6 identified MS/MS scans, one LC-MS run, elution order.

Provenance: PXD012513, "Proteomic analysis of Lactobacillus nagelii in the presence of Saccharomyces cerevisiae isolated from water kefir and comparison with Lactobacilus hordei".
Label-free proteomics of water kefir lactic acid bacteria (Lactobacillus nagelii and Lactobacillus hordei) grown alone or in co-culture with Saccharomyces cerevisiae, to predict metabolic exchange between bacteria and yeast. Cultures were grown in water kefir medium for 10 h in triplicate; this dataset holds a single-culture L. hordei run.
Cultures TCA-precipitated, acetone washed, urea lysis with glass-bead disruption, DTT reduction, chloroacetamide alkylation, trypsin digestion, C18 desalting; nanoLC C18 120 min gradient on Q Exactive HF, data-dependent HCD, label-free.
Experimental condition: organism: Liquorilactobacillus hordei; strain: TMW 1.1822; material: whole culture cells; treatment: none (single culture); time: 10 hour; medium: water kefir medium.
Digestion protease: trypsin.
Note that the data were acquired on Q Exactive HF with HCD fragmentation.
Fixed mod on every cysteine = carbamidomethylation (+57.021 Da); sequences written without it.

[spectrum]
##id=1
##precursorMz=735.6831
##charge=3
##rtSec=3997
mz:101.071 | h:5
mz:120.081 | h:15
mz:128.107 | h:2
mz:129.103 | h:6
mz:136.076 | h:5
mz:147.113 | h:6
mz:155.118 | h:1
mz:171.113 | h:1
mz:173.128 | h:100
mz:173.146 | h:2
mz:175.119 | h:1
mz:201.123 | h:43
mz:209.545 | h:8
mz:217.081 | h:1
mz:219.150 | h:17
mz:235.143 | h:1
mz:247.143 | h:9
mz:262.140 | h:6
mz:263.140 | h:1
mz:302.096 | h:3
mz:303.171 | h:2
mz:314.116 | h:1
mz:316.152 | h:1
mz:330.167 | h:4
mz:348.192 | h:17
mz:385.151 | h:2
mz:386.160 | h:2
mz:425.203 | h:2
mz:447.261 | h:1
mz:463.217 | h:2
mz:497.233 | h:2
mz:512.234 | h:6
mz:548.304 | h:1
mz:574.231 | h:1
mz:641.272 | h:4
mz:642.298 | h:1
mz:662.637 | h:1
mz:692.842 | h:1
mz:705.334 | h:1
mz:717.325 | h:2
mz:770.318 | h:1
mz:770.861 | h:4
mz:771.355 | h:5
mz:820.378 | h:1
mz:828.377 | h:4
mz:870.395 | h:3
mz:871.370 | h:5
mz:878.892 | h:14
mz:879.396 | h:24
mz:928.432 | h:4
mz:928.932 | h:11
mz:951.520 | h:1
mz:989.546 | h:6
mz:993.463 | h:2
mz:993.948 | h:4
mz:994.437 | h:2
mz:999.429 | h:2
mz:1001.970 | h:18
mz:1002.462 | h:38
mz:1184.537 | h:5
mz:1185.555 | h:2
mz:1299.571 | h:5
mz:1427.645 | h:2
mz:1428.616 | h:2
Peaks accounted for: 173.128 [a2]; 201.123 [b2]; 1002.462 [y17++]; 879.396 [y15++]; 348.192 [b3]; 219.150 [int. VF-CO]; 120.081 [F immonium]; 928.932 [y16++]; 247.143 [int. VF]; 129.103 [y1-H2O]; 147.113 [y1]; 512.234 [y4]; 262.140 [y2]; 1184.537 [y10]; 1299.571 [y11]; 771.355 [y13++]; 871.370 [y7]; 136.076 [Y immonium]; 101.071 [Q immonium]; 330.167 [int. TDL]; 993.948 [y17-NH3++]; 641.272 [y5]; 302.096 [int. EN[+0.9840]G]; 870.395 [y15-H2O++]; 1428.616 [y12]; 425.203 [y3]; 999.429 [y8]; 463.217 [int. FVTD]; 993.463 [y17-H2O++]; 447.261 [b4]; 770.318 [y6]; 217.081 [int. TD]; 316.152 [int. VTD]; 548.304 [b5]
Best candidate: TVFVTDLEN[+0.9840]GKQTEESYDK via the M+1 peak
How sure: probable, 85%
Other contenders: none
Chemical formula: C95H146N22O38
Neutral mass: 2204.027 Da (M+1 peak)
Residues the ladder does not order: T1-V2, G10-K11

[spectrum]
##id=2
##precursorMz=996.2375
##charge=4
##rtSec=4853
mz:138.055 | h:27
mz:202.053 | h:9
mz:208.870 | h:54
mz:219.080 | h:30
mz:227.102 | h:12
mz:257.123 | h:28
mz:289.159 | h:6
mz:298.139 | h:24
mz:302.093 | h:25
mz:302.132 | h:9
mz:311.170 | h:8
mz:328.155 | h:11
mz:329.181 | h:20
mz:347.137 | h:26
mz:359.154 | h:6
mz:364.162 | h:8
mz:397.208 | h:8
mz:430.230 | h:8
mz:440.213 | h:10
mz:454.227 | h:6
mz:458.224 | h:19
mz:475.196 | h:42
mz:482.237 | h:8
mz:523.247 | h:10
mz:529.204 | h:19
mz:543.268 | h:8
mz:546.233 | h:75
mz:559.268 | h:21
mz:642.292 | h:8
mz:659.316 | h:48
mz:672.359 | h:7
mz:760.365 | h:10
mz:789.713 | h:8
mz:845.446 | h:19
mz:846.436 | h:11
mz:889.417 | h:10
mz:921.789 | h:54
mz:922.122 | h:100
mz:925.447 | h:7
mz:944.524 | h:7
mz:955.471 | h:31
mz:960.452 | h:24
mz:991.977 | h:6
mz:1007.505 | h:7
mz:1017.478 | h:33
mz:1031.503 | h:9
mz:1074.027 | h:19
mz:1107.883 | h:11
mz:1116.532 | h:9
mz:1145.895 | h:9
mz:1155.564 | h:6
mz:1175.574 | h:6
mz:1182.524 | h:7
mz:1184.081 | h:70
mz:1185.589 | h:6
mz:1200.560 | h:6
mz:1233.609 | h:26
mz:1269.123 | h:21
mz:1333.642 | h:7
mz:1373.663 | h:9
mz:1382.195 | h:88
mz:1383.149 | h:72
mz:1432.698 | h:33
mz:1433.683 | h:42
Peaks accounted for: 922.122 [y27+++ isotope]; 1382.195 [y27++]; 546.233 [b5]; 1184.081 [y23++]; 921.789 [y27+++]; 659.316 [b6]; 475.196 [b4]; 1432.698 [y28++]; 1017.478 [b10]; 955.471 [y28+++]; 219.080 [b2]; 257.123 [int. QQ]; 1233.609 [y24++]; 347.137 [b3]; 298.139 [int. PEA]; 960.452 [b9]; 1269.123 [y25++]; 329.181 [int. AGVT]; 529.204 [b5-NH3]; 845.446 [y8]; 1074.027 [y21++]; 227.102 [int. PE]; 1107.883 [y33+++]; 846.436 [y25+++]; 760.365 [b7]; 889.417 [b8]; 302.132 [int. TEA]; 1116.532 [b11]; 1373.663 [y27-NH3++]; 482.237 [b5-CH4SO]; 642.292 [b6-NH3]; 397.208 [int. PEAV]; 789.713 [y23+++]; 1333.642 [y26++]; 944.524 [y9]; 1007.505 [y30+++]; 359.154 [int. TEAG]; 1155.564 [y22++]; 454.227 [int. PEAVG]; 289.159 [y2]; 1200.560 [b12-NH3]; 1175.574 [y23-NH3++]
Best candidate: AM[+15.9949]QQAITEAGVTPEAVGYINAHGTATHANDVGESVAINR via the M+2 peak
How sure: confident, 99%
Other contenders: none
Chemical formula: C167H267N51O60S
Neutral mass: 3980.921 Da (M+2 peak)
Residues the ladder does not order: A1-M2, I19-D30, G32-I37, N38-R39

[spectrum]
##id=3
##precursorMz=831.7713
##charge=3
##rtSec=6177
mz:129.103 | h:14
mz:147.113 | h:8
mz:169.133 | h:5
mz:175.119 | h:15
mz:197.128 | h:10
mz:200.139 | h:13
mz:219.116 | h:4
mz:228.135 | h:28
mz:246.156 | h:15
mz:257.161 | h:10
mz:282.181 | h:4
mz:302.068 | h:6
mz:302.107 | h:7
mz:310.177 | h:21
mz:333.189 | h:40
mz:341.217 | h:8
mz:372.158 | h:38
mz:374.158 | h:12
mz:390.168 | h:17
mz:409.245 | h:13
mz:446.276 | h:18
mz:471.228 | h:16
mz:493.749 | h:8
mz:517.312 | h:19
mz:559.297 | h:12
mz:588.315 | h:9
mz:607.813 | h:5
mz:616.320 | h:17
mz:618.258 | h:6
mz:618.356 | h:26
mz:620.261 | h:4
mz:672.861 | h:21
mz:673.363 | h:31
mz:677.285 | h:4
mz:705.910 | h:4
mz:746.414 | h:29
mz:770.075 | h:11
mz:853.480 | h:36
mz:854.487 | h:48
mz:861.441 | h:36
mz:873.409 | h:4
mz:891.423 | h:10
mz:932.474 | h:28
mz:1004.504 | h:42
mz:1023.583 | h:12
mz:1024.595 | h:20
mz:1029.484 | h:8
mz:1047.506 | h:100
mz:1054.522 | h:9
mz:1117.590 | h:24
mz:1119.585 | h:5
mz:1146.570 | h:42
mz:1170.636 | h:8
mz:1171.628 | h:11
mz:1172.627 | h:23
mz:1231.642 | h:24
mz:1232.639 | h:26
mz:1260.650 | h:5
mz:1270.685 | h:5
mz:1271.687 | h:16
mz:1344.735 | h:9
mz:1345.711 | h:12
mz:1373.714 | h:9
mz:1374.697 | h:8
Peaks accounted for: 1047.506 [y10]; 1004.504 [b10]; 1146.570 [y11]; 333.189 [y3]; 861.441 [y8]; 673.363 [b13++ isotope]; 746.414 [y7]; 228.135 [int. LN]; 932.474 [y9]; 618.356 [y6]; 1232.639 [b12 isotope]; 1117.590 [b11]; 1231.642 [b12]; 672.861 [b13++]; 517.312 [y5]; 446.276 [y4]; 616.320 [b12++]; 175.119 [y1]; 246.156 [y2]; 200.139 [int. LN-CO]; 559.297 [b11++]; 257.161 [b3]; 891.423 [b9]; 588.315 [b6]; 1373.714 [y13]; 1029.484 [y10-H2O]; 493.749 [b10-H2O++]; 341.217 [int. LLN]; 607.813 [b12-NH3++]; 873.409 [b9-H2O]
Best candidate: KGAPYATDSLLNLVDADQTALSAR via the M+3 peak
How sure: confident, 99%
Other contenders: none
Chemical formula: C107H176N30O38
Neutral mass: 2492.292 Da (M+3 peak)
Residues the ladder does not order: K1-A3, P4-A6, T7-S9

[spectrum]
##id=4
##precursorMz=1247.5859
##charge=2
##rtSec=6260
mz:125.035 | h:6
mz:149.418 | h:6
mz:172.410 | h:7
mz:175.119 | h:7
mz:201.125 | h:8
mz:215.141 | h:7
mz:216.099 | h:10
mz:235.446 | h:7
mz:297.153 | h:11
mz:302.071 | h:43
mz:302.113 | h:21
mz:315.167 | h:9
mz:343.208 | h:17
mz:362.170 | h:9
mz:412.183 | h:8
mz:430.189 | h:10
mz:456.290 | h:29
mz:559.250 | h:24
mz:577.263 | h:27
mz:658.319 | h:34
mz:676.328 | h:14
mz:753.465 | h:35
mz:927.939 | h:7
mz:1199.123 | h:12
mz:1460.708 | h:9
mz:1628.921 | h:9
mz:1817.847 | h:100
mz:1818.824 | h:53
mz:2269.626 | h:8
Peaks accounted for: 1817.847 [y16]; 753.465 [y7]; 658.319 [b6-H2O]; 456.290 [y4]; 577.263 [b5]; 559.250 [b5-H2O]; 343.208 [y3]; 676.328 [b6]; 297.153 [b3-H2O]; 216.099 [b2]; 430.189 [b4]; 315.167 [b3]; 362.170 [int. VDF]; 201.125 [int. TV]; 412.183 [b4-H2O]; 175.119 [y1]
Best candidate: NTVDFVPNFDDTDMEPTVLPAR via the M+1 peak
How sure: probable, 90%
Other contenders: none
Chemical formula: C109H165N27O38S
Neutral mass: 2493.157 Da (M+1 peak)
Residues the ladder does not order: N1-T2, P7-E15, P16-V18, P20-A21

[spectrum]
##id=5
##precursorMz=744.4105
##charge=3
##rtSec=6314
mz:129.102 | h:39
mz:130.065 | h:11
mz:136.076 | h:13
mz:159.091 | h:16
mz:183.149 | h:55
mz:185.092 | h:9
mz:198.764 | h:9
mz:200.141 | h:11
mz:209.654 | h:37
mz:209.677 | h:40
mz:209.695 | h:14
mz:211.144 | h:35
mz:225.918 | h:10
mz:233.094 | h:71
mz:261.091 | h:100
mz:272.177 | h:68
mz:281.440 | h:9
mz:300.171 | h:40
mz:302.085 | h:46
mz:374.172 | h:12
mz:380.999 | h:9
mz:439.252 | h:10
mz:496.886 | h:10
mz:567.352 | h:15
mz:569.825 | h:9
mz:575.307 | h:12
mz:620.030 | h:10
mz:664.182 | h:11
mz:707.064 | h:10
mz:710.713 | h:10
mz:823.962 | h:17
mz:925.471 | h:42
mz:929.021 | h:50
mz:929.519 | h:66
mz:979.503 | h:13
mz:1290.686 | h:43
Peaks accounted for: 261.091 [b2]; 233.094 [a2]; 929.519 [y16++ isotope]; 929.021 [y16++]; 1290.686 [y11]; 129.102 [y1-H2O]; 823.962 [y14++]; 567.352 [int. PIIDK]; 136.076 [Y immonium]; 979.503 [y8]; 374.172 [b3]; 575.307 [y5]; 200.141 [y2-H2O]; 439.252 [int. PIID]
Best candidate: EMLPIIDKPTIQYIVEEAK via the M+1 peak
How sure: probable, 85%
Other contenders: none
Chemical formula: C102H168N22O31S
Neutral mass: 2230.210 Da (M+1 peak)
Residues the ladder does not order: E1-M2, P4-I5, I6-K8, P9-I11, Q12-I14, V15-K19

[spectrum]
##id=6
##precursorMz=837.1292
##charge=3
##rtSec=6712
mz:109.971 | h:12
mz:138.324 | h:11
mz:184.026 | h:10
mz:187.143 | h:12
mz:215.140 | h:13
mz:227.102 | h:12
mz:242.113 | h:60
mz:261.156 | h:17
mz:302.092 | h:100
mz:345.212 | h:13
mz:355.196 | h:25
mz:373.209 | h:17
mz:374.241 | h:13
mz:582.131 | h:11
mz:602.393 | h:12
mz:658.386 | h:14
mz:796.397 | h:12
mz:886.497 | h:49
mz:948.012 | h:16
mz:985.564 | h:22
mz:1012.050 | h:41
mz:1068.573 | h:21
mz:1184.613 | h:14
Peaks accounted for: 242.113 [b3-H2O]; 886.497 [y8]; 1012.050 [y18++]; 355.196 [b4-H2O]; 985.564 [y9]; 1068.573 [y19++]; 373.209 [b4]; 261.156 [y2]; 658.386 [y6]; 1184.613 [b11]; 345.212 [a4]; 215.140 [int. TI]; 374.241 [y3]; 187.143 [int. TI-CO]; 227.102 [int. EP]
Best candidate: GTTIIENVAREPEIVDLANVLNK via the M+1 peak
How sure: probable, 90%
Other contenders: none
Chemical formula: C109H186N30O37
Neutral mass: 2508.366 Da (M+1 peak)
Residues the ladder does not order: G1-I4, E6-E11, P12-I14, D16-L17, A18-V20, N22-K23